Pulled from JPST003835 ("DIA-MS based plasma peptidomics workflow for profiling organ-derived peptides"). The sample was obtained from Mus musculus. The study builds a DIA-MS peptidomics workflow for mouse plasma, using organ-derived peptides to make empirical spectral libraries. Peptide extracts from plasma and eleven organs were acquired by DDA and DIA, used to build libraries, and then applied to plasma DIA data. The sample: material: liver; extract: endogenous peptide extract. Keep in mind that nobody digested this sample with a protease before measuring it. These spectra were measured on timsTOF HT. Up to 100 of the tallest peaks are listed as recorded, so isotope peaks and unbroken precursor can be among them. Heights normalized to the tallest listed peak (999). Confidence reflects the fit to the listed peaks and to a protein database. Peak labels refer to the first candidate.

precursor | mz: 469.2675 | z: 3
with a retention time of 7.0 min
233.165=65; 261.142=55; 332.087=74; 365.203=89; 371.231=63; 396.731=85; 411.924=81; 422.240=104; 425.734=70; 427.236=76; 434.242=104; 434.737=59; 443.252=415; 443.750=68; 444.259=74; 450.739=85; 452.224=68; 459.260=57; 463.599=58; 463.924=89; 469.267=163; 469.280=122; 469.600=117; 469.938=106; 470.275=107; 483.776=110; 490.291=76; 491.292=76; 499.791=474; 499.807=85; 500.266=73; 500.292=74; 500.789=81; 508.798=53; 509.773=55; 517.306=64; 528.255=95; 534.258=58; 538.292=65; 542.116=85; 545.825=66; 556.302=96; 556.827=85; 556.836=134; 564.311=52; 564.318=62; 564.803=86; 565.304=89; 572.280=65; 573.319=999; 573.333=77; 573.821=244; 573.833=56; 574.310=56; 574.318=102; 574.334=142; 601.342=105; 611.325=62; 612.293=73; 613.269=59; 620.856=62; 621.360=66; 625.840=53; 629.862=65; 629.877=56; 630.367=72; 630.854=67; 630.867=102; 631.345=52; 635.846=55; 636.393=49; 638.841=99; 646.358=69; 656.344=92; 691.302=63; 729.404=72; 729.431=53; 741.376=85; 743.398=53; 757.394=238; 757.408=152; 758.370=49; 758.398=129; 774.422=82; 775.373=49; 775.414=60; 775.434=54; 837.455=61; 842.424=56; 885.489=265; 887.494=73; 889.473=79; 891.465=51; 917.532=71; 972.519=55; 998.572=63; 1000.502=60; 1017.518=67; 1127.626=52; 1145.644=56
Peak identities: 233.165 -> a2, 261.142 -> y2, 371.231 -> y3-H2O, 490.291 -> y4, 500.266 -> b8-H2O^2, 517.306 -> b4, 564.311 -> y9-H2O^2, 564.318 -> b9-H2O^2, 564.803 -> b9-NH3^2, 565.304 -> b9-NH3^2 13C, 573.319 -> b9^2, 573.821 -> b9^2 13C, 574.318 -> b9^2 13C2, 620.856 -> b10-H2O^2, 621.360 -> b10-NH3^2, 629.862 -> b10^2, 630.367 -> b10^2 13C, 630.867 -> b10^2 13C2, 743.398 -> y6-H2O, 889.473 -> y7, 1000.502 -> b8-NH3, 1017.518 -> y8, 1127.626 -> b9-H2O, 1145.644 -> b9
Putative peptide: FIKQQRDTKLE
Estimated confidence: almost certain
Not ruled out: n/a
Elemental formula: C62H104N18O19; Precursor mass error: +5.8 ppm; Intensity explained: 28%; Bonds covered: 5 of 10; From protein: Glucose-6-phosphate isomerase (Gpi, P06745); Residues: 548-558; Protein's organism: Mus musculus; Observed mass: 1404.781 Da; Stretches of unproven order: F1-K3, Q5-D7, T8-K9